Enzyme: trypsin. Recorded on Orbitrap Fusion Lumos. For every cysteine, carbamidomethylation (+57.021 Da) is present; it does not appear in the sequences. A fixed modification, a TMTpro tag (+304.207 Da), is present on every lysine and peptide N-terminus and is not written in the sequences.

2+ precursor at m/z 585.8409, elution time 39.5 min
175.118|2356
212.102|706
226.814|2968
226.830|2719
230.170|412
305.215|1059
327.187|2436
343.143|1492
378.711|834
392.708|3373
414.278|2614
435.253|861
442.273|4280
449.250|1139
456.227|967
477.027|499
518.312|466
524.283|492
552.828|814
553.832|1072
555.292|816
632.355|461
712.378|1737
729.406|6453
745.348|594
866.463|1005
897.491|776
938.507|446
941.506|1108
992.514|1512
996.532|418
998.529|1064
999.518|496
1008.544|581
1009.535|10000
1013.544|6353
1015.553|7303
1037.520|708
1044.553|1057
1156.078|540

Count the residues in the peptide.
7 amino acid residues.

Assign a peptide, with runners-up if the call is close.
{"HPNMLVR": "very high, 99%"}

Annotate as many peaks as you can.
y_1 (175.118) | tag ion (305.215) | int. PNM (343.143) | b_4++ (392.708) | a_1 (414.278) | b_1 (442.273) | b_5++ (449.250) | int. PNML (456.227) | y_4 (518.312) | int. PNMLV (555.292) | y_5 (632.355) | y_6-NH3 (712.378) | y_6 (729.406) | b_5 (897.491)

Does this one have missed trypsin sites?
No missed sites.

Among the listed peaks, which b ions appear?
b1, b4 and b5.

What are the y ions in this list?
y1, y4, y5 and y6.